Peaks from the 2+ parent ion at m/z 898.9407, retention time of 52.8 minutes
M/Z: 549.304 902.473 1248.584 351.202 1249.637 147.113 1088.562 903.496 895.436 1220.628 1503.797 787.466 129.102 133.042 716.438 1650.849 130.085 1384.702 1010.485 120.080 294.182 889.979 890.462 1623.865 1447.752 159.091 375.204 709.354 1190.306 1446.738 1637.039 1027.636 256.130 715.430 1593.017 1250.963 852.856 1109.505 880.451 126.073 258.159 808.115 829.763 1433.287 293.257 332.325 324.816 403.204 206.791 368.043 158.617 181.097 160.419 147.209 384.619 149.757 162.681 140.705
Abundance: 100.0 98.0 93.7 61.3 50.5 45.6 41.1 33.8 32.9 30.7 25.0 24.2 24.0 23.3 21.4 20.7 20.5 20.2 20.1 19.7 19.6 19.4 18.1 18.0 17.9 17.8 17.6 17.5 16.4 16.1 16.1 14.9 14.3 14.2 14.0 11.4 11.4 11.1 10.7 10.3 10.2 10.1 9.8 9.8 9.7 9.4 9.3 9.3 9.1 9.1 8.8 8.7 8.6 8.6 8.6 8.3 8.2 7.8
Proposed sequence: (ac)-RTIQFVDWC(cam)PTGFK
P(correct): 99%
Mods: acetylation on the N-terminus and carbamidomethylation on C9
Calculated mass: 1795.8716 Da
Precursor error: -2.6 ppm
Explained intensity: 48%
Precursor neutral mass: 1795.867 Da
Order not shown by the fragments: R1-F5, V6-D7, P10-T11
Peak assignments:
- 120.080: imm F
- 129.102: y1-H2O
- 130.085: y1-NH3
- 133.042: imm C(cam)
- 147.113: y1
- 159.091: imm W
- 256.130: int(PTG)
- 294.182: y2
- 351.202: y3
- 375.204: int(QFV)
- 549.304: y5
- 902.473: b7
- 1088.562: b8
- 1109.505: y9
- 1248.584: b9

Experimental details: The sample originates from Homo sapiens. Proteolysis: trypsin. MS/MS fragmentation: HCD.